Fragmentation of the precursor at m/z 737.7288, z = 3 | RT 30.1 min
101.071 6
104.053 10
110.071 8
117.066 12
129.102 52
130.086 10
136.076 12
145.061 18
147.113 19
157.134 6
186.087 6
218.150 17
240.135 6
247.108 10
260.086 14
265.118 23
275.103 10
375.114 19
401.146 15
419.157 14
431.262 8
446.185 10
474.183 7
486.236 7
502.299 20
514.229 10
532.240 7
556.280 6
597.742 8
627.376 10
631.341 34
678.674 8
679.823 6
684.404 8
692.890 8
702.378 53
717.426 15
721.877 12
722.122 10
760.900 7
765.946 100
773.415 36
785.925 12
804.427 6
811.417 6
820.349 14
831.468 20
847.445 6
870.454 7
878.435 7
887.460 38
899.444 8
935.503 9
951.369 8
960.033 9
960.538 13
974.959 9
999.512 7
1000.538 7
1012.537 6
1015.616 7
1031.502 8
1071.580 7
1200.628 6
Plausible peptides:
1) EYGSLMPPAHILNAPTKLMK, 90%
Mods: none
Formula: C100H163N25O27S2
Monoisotopic mass: 2210.1592 Da
Error: +2.4 ppm
Intensity explained: 38%
Backbone bonds with an ion: 5 of 19
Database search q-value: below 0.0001
Protein match: Replication-associated recombination protein A (Amuc_1668, B2UM42)
Protein's organism: Akkermansia muciniphila
Stretches of unproven order: E1-Y2, G3-L5, P7-A14, P15-M19
Fragment assignments: imm. M (104.05), imm. H (110.07), y1-H2O (129.10), y1-NH3 (130.09), imm. Y (136.08), y1 (147.11), a2 (265.12), b2-H2O (275.10), b4-H2O (419.16), y4-NH3 (502.30), b5-H2O (532.24), y6 (717.43), y14²⁺ (765.95), y15²⁺ (831.47), y18²⁺ (960.03), y18²⁺ 13C (960.54)
Probably mixed in: SGDDVM[Oxidation]KAMQDALKNKEALNAAEANVAK, 4+, precursor 737.87. Ions: b2 (145.06), y2 (218.15), b3 (260.09), b4 (375.11), y4 (431.26), b5 (474.18), y6 (631.34), y7 (702.38), y8 (773.42), b8 (820.35), y9 (887.46), y10 (1000.54), y11 (1071.58), y12 (1200.63)

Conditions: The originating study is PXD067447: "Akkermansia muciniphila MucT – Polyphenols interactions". Sample species: Akkermansia muciniphila ATCC BAA-835. Protease for the digest: trypsin. MS instrument: Orbitrap Exploris 480 | fragmentation: HCD.